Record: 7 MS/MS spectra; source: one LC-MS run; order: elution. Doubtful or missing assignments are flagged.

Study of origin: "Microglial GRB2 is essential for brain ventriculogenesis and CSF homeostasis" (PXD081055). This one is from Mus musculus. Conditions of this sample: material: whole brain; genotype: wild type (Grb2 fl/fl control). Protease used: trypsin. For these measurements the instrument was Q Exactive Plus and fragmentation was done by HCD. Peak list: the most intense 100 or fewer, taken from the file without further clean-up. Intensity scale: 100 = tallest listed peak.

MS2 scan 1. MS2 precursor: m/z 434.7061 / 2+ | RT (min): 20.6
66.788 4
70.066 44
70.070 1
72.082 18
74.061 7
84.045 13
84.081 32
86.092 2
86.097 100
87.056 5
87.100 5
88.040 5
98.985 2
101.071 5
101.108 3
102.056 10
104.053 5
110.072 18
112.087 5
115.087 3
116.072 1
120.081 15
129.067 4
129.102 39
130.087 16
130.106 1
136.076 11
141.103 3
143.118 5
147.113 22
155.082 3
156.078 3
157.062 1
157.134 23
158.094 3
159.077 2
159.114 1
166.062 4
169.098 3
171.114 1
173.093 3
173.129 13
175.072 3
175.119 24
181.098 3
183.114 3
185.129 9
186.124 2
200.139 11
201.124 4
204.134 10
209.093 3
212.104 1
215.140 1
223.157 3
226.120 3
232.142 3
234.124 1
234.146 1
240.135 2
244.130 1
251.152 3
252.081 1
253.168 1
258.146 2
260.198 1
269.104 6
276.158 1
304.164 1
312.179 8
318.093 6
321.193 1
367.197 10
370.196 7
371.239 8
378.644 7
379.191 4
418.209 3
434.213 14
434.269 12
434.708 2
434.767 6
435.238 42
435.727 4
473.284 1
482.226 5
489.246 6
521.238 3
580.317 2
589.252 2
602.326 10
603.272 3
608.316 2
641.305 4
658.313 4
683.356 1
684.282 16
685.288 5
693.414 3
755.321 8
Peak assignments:
| m/z | ion |
|---|---|
| 84.081 | K-NH3 immonium |
| 86.097 | L/I immonium |
| 87.100 | L/I immonium 13C |
| 88.040 | D immonium |
| 101.108 | K immonium |
| 129.102 | y(1)-H2O |
| 130.087 | y(1)-NH3 |
| 130.106 | y(1)-H2O 13C |
| 136.076 | Y immonium |
| 147.113 | y(1) |
| 157.134 | a(2) |
| 185.129 | b(2) |
| 186.124 | y(2)-H2O |
| 204.134 | y(2) |
| 318.093 | SDD internal |
| 367.197 | y(3) |
| 434.708 | parent²⁺ |
| 482.226 | y(4) |
| 684.282 | y(6) |
| 685.288 | y(6) 13C |
| 755.321 | y(7) |
Sequence: LASDDYGK (confidence 99%)

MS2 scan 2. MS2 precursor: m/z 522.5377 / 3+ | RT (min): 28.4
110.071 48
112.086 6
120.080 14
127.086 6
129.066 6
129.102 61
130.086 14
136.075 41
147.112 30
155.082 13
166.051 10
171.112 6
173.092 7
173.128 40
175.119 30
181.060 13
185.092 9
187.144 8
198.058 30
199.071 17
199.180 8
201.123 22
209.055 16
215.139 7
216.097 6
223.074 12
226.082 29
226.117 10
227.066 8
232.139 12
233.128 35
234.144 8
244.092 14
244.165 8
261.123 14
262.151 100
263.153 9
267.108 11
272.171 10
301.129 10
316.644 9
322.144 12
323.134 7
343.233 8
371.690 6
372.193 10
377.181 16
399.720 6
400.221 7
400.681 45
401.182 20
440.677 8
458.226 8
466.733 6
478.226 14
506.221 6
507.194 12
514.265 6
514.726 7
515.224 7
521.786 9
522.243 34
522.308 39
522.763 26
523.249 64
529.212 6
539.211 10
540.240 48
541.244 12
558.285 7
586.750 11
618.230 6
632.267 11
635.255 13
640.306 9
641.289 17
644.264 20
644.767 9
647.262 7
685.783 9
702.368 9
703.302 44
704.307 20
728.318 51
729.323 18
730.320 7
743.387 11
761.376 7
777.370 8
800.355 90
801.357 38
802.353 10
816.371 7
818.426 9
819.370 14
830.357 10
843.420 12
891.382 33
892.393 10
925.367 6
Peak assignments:
| m/z | ion |
|---|---|
| 110.071 | H immonium |
| 112.086 | R-NH3 immonium |
| 136.075 | Y immonium |
| 175.119 | y(1) |
| 262.151 | y(2) |
| 263.153 | y(2) 13C |
| 478.226 | y(4) |
| 514.726 | y(8)²⁺ |
| 515.224 | y(8)²⁺ 13C |
| 586.750 | y(10)²⁺ |
| 635.255 | y(11)-H2O²⁺ |
| 641.289 | y(5) |
| 644.264 | y(11)²⁺ |
| 644.767 | y(11)²⁺ 13C |
| 728.318 | y(6) |
| 729.323 | y(6) 13C |
| 730.320 | y(6) 13C2 |
| 891.382 | y(7) |
| 892.393 | y(7) 13C |
Sequence: MM(ox)N(deam)GSHYSYSESR (confidence 55%); M(ox)MN(deam)GSHYSYSESR (confidence 40%)

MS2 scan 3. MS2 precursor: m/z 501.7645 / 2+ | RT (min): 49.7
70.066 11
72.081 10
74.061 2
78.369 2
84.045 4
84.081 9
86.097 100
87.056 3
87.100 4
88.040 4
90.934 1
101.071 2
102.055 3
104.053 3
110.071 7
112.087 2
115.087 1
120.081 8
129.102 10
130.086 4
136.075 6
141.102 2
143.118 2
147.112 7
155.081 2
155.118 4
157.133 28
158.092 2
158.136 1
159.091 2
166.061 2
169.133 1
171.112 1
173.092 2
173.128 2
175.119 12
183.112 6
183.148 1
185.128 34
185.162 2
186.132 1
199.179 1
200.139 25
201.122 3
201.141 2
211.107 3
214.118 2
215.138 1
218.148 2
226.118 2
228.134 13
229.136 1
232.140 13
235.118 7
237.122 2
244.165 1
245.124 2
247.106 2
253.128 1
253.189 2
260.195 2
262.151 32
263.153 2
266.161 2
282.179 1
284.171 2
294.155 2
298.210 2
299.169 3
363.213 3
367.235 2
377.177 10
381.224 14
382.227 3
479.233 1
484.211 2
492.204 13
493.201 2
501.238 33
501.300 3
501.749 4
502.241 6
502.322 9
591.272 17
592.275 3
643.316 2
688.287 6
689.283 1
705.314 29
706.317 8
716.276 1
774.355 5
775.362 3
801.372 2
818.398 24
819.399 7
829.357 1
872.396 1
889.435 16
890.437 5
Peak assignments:
| m/z | ion |
|---|---|
| 72.081 | V immonium |
| 86.097 | L/I immonium |
| 87.056 | N immonium |
| 87.100 | L/I immonium 13C |
| 88.040 | D immonium |
| 112.087 | R-NH3 immonium |
| 157.133 | a(2) |
| 158.092 | y(1)-NH3 |
| 158.136 | a(2) 13C |
| 175.119 | y(1) |
| 185.128 | b(2) |
| 186.132 | b(2) 13C |
| 200.139 | LN-CO internal |
| 201.141 | LN-CO internal 13C |
| 214.118 | NV internal |
| 228.134 | LN internal |
| 229.136 | LN internal 13C |
| 245.124 | y(2)-NH3 |
| 262.151 | y(2) |
| 263.153 | y(2) 13C |
| 298.210 | b(3) |
| 299.169 | ALN internal |
| 377.177 | y(3) |
| 492.204 | y(4) |
| 591.272 | y(5) |
| 592.275 | y(5) 13C |
| 688.287 | y(6)-NH3 |
| 705.314 | y(6) |
| 706.317 | y(6) 13C |
| 801.372 | y(7)-NH3 |
| 818.398 | y(7) |
| 819.399 | y(7) 13C |
| 889.435 | y(8) |
| 890.437 | y(8) 13C |
Sequence: IALNVDDSR (confidence 99%)

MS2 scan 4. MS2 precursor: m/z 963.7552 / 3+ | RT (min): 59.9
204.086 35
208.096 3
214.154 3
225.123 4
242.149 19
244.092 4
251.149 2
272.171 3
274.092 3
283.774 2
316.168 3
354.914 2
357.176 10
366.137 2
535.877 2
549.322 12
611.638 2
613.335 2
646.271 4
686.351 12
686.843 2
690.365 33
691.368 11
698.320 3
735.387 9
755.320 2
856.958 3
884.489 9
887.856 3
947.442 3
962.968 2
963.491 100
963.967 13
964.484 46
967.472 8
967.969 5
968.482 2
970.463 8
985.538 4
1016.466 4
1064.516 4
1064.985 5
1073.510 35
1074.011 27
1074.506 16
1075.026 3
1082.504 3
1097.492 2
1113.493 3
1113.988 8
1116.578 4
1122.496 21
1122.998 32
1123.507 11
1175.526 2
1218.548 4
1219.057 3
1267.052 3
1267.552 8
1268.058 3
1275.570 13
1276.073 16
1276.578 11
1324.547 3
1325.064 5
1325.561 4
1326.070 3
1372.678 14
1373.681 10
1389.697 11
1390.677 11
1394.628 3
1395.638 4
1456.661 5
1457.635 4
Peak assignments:
| m/z | ion |
|---|---|
| 214.154 | a(2) |
| 225.123 | b(2)-NH3 |
| 242.149 | b(2) |
| 244.092 | QD internal |
| 272.171 | y(2) |
| 357.176 | b(3) |
| 646.271 | b(6) |
| 690.365 | y(6) |
| 691.368 | y(6) 13C |
| 967.472 | y(18)-H3PO4²⁺ |
| 967.969 | y(18)-H3PO4²⁺ 13C |
| 970.463 | y(8) |
| 1016.466 | y(18)²⁺ |
| 1064.985 | y(19)-H2O²⁺ |
| 1073.510 | y(20)-H3PO4²⁺ |
| 1074.011 | y(20)-H3PO4²⁺ 13C |
| 1074.506 | y(20)-H3PO4²⁺ 13C2 |
| 1113.493 | y(20)-H2O²⁺ |
| 1113.988 | y(20)-NH3²⁺ |
| 1122.496 | y(20)²⁺ |
| 1122.998 | y(20)²⁺ 13C |
| 1123.507 | y(20)²⁺ 13C2 |
| 1267.052 | y(23)²⁺ |
| 1267.552 | y(23)²⁺ 13C |
| 1268.058 | y(23)²⁺ 13C2 |
| 1275.570 | y(24)-H3PO4²⁺ |
| 1276.073 | y(24)-H3PO4²⁺ 13C |
| 1276.578 | y(24)-H3PO4²⁺ 13C2 |
| 1324.547 | y(24)²⁺ |
Sequence: LQDSSDPDTGSEEEVSSRLS(ph)PPHSPR (confidence 55%); LQDSSDPDTGSEEEVS(ph)SRLSPPHSPR (confidence 10%); LQDSSDPDT(ph)GSEEEVSSRLSPPHSPR (confidence 10%); LQDSSDPDTGSEEEVSS(ph)RLSPPHSPR (confidence 5%)

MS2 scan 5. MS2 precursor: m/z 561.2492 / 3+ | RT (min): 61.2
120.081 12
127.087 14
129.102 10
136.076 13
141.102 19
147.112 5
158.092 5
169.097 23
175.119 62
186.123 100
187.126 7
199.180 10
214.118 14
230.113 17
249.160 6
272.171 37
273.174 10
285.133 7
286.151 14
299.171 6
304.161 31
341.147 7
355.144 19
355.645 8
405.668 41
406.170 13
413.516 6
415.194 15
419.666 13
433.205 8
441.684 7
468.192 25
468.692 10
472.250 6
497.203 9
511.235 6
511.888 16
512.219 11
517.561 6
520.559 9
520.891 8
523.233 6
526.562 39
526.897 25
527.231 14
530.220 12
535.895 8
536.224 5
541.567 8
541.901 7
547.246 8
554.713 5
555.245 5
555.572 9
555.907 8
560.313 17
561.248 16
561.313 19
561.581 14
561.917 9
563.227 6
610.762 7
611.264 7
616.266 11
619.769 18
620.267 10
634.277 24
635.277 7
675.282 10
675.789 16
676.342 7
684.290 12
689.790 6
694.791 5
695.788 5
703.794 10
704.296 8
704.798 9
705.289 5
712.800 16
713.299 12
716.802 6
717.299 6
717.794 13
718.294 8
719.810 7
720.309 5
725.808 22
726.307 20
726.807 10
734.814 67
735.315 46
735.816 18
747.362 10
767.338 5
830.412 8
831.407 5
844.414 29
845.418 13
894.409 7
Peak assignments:
| m/z | ion |
|---|---|
| 158.092 | y(1)-NH3 |
| 175.119 | y(1) |
| 186.123 | a(2) |
| 187.126 | a(2) 13C |
| 214.118 | b(2) |
| 286.151 | y(2)-H2O |
| 304.161 | y(2) |
| 415.194 | y(3)-H2O |
| 433.205 | y(3) |
| 497.203 | y(8)-H2O²⁺ |
| 523.233 | y(13)³⁺ |
| 530.220 | y(4)-NH3 |
| 547.246 | y(4) |
| 554.713 | y(9)-NH3²⁺ |
| 555.245 | parent-H2O³⁺ |
| 555.572 | parent-NH3³⁺ |
| 555.907 | parent-NH3³⁺ 13C |
| 561.248 | parent³⁺ |
| 561.581 | parent³⁺ 13C |
| 561.917 | parent³⁺ 13C2 |
| 563.227 | y(9)²⁺ |
| 610.762 | y(10)-H2O²⁺ |
| 611.264 | y(10)-H2O²⁺ 13C |
| 616.266 | y(5)-H2O |
| 619.769 | y(10)²⁺ |
| 620.267 | y(10)²⁺ 13C |
| 634.277 | y(5) |
| 635.277 | y(5) 13C |
| 675.282 | y(11)-H2O²⁺ |
| 675.789 | y(11)-H2O²⁺ 13C |
| 684.290 | y(11)²⁺ |
| 725.808 | y(12)-H2O²⁺ |
| 726.307 | y(12)-H2O²⁺ 13C |
| 726.807 | y(12)-H2O²⁺ 13C2 |
| 734.814 | y(12)²⁺ |
| 735.315 | y(12)²⁺ 13C |
| 735.816 | y(12)²⁺ 13C2 |
| 747.362 | y(6) |
| 844.414 | y(7) |
| 845.418 | y(7) 13C |
Sequence: NVTELNEPLSNEER with a calcium ion in place of two protons (+37.947 Da) (unlocalised) (confidence 90%)

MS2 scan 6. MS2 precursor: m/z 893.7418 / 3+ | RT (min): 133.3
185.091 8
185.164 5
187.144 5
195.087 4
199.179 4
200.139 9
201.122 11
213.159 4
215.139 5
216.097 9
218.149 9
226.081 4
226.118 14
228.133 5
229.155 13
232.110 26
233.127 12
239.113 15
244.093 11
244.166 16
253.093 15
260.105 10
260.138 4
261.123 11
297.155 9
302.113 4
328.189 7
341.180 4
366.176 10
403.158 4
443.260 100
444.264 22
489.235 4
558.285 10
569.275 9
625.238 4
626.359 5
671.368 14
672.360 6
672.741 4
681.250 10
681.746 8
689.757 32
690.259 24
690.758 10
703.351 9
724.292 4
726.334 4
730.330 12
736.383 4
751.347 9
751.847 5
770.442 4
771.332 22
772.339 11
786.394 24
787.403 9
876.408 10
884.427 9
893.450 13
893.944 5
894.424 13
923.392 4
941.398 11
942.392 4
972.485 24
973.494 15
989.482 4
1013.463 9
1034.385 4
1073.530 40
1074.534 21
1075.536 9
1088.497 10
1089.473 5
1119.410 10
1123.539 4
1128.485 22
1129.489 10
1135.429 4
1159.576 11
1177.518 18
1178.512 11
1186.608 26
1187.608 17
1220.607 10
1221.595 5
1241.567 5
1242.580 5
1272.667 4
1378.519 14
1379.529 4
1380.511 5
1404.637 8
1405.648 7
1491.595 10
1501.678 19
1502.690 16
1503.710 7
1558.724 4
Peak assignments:
| m/z | ion |
|---|---|
| 187.144 | LT-CO internal |
| 200.139 | y(2)-H2O |
| 201.122 | y(2)-NH3 |
| 215.139 | LT internal |
| 216.097 | TN internal |
| 218.149 | y(2) |
| 226.081 | NE-H2O internal |
| 226.118 | PQ internal |
| 232.110 | a(2) |
| 244.093 | NE internal |
| 260.105 | b(2) |
| 297.155 | PQA internal |
| 302.113 | WD internal |
| 403.158 | TWD internal |
| 443.260 | y(4) |
| 444.264 | y(4) 13C |
| 558.285 | y(5) |
| 625.238 | b(10)²⁺ |
| 671.368 | y(6) |
| 681.250 | b(11)-NH3²⁺ |
| 681.746 | b(11)-NH3²⁺ 13C |
| 689.757 | b(11)²⁺ |
| 690.259 | b(11)²⁺ 13C |
| 690.758 | b(11)²⁺ 13C2 |
| 786.394 | y(7) |
| 787.403 | y(7) 13C |
| 972.485 | y(8) |
| 973.494 | y(8) 13C |
| 1034.385 | b(8) |
| 1073.530 | y(9) |
| 1074.534 | y(9) 13C |
| 1075.536 | y(9) 13C2 |
| 1135.429 | b(9) |
| 1186.608 | y(10) |
| 1187.608 | y(10) 13C |
| 1378.519 | b(11) |
| 1379.529 | b(11) 13C |
| 1491.595 | b(12) |
Sequence: C(cam)VNDM(ox)HNFTNEILTWDLDPQAK via the M+2 peak (confidence 99%)

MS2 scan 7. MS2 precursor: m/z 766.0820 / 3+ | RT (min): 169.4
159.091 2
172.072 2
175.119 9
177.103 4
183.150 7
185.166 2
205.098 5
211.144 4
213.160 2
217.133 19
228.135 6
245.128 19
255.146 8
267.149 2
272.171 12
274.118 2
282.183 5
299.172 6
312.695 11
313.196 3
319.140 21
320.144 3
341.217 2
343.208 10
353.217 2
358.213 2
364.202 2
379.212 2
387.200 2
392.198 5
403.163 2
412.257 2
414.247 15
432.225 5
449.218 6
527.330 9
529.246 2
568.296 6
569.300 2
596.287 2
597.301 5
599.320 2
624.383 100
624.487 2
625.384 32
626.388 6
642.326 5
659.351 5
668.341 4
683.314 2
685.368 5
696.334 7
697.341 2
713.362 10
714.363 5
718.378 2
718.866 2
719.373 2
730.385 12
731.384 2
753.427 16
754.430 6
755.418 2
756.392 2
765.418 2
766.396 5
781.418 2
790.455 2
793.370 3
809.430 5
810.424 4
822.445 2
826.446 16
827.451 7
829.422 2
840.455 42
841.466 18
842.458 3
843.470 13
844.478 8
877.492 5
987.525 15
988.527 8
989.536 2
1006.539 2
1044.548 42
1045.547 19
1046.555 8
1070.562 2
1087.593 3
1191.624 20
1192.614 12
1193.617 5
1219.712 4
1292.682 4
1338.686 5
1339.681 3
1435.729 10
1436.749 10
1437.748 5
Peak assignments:
| m/z | ion |
|---|---|
| 175.119 | y(1) |
| 177.103 | a(2) |
| 205.098 | b(2) |
| 255.146 | y(2)-NH3 |
| 272.171 | y(2) |
| 387.200 | y(3) |
| 449.218 | b(4) |
| 713.362 | y(6)-NH3 |
| 714.363 | y(6)-NH3 13C |
| 730.385 | y(6) |
| 731.384 | y(6) 13C |
| 826.446 | y(14)²⁺ |
| 843.470 | y(7) |
| 844.478 | y(7) 13C |
Sequence: GFFPPPFPPVRDPLFPVDPR via the M+2 peak (confidence 80%)